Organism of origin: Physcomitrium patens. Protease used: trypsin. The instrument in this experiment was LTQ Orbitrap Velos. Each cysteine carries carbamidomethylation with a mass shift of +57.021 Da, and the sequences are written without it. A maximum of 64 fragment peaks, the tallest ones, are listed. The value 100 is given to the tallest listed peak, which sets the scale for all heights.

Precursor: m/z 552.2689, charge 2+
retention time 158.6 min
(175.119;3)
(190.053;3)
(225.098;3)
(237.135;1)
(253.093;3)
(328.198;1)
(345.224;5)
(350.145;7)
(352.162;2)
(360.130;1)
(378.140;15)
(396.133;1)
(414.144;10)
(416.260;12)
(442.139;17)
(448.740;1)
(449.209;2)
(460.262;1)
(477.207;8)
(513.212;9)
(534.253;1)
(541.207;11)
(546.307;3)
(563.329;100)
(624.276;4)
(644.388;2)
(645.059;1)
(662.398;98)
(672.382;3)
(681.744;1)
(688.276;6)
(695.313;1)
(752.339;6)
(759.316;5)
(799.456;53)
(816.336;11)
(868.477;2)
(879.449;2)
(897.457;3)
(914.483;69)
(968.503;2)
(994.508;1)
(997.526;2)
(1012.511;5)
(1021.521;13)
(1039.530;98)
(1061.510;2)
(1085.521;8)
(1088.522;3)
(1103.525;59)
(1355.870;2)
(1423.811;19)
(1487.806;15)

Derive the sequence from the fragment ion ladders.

Precursor: m/z 552.2689; charge: 2+; neutral mass: 1102.523 Da.

y ladder, read from the C-terminal end, beginning with water plus a proton (19.018):
y1 175.119: +156.101 = R
y3 345.224: +170.105 = a gap, perhaps A + V, or G + L/I
y4 416.260: +71.036 = A
y5 563.329: +147.069 = F
y6 662.398: +99.069 = V
y7 799.456: +137.058 = H
y8 914.483: +115.027 = D
MH+ exceeds the last y ion by 189.05, corresponding to M(+15.99) with the terminal +42.01

b series read N-terminus first; origin at a proton (1.007):
b1 190.053: +189.046 = M(+15.99) with the terminal +42.01
b3 442.139: +252.086 = a gap, perhaps D + H
b4 541.207: +99.068 = V
b5 688.276: +147.069 = F
b6 759.316: +71.040 = A
b7 816.336: +57.020 = G
Last b ion to MH+ minus water: 269.18 = a gap, perhaps L/I + R

The complement of y 175.119 lies 113.08 from b 816.336: L/I

Answer: the peptide is [+42.0106]-M[+15.9949]DHVFAGIR, with calculated mass 1102.523 Da. Note that the steps do not separate L from I.

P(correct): 99%
Fragment matches: 175.119 [y1] | 345.224 [y3] | 416.260 [y4] | 563.329 [y5] | 662.398 [y6] | 799.456 [y7] | 914.483 [y8] | 190.053 [b1] | 442.139 [b3] | 541.207 [b4] | 688.276 [b5] | 759.316 [b6] | 816.336 [b7] | 328.198 [y3-NH3] | 546.307 [y5-NH3] | 897.457 [y8-NH3] | 448.740 [y8-H2O(2+)] | 378.140 [b3-CH4SO] | 477.207 [b4-CH4SO] | 624.276 [b5-CH4SO] | 695.313 [b6-CH4SO] | 752.339 [b7-CH4SO] | 414.144 [a3] | 513.212 [a4] | 1103.525 [p] | 225.098 [int DH-CO] | 237.135 [int HV] | 253.093 [int DH] | 352.162 [int DHV]